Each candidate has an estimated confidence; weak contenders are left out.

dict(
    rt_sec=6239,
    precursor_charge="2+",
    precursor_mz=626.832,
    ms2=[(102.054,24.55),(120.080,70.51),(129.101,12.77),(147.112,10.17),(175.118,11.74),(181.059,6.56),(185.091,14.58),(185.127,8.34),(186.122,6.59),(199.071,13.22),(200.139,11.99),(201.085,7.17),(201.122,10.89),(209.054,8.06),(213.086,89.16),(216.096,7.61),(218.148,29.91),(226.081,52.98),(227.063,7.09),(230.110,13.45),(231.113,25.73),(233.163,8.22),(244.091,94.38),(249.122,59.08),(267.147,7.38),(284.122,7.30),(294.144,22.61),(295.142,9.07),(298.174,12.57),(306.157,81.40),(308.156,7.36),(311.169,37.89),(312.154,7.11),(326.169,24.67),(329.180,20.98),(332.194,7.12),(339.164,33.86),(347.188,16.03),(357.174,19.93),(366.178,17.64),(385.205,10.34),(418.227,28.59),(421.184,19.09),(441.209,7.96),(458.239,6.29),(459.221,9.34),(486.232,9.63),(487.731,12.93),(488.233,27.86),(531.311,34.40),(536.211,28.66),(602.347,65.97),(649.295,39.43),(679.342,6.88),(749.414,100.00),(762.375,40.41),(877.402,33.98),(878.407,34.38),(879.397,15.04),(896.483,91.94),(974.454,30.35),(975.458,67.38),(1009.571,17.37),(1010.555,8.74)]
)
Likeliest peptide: ENIFFALAEAK, probability 0.99
Modified residues: none
Chemical formula: C59H89N13O17
Calculated monoisotopic mass: 1251.6499 Da
Matched intensity: 50%
Bond coverage: 9 of 10
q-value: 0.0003
Source protein: ABC transporter ATP-binding protein (GXM18_14700, A0ABX6J948)
Protein's organism: Blautia producta
Observed mass: 1251.649 Da
Stretches of unproven order: E1-N2
Identified fragments: 102.05 a1 | 120.08 Imm-F | 129.10 y1-H2O | 147.11 y1 | 185.13 internal-AL | 200.14 y2-H2O | 201.09 internal-AE | 201.12 y2-NH3 | 216.10 a2 | 218.15 y2 | 226.08 b2-H2O | 227.06 b2-NH3 | 244.09 b2 | 267.15 internal-FF-CO | 295.14 internal-FF | 329.18 a3 | 332.19 internal-FAL | 339.16 b3-H2O | 347.19 y3 | 357.17 b3 | 366.18 internal-FFA | 385.21 internal-ALAE | 418.23 y4 | 486.23 b4-H2O | 531.31 y5 | 602.35 y6 | 749.41 y7 | 896.48 y8 | 1009.57 y9
Likely co-fragmented peptide: EFPDIIDDMR, charge 2, m/z 625.79; its peaks: 175.12 y1 | 306.16 y2 | 421.18 y3 | 536.21 y4 | 649.30 y5 | 762.38 y6 | 877.40 y7 | 974.45 y8

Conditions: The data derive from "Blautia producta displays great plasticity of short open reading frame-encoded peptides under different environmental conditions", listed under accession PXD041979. The biological material was derived from Blautia producta ATCC 27340 = DSM 2950. Cells were lysed by freeze-thaw in guanidine buffer. Large proteins were depleted by ACN precipitation with NaCl/TFA (acidic) or TEAB (basic). Samples were trypsin-digested for bottom-up C18 nanoLC-MS/MS (Q Exactive Plus, DDA HCD) or run intact by top-down C4 LC-FAIMS-MS/MS (Orbitrap Fusion Lumos). Recorded for this sample: strain: DSM 2950; genome: CP039126; material: cells; time: exponential phase; medium: YCFA; extract: low-molecular-weight fraction, basic depletion (ACN/TEAB). Protein cleavage by trypsin. Peptide fragmentation: HCD.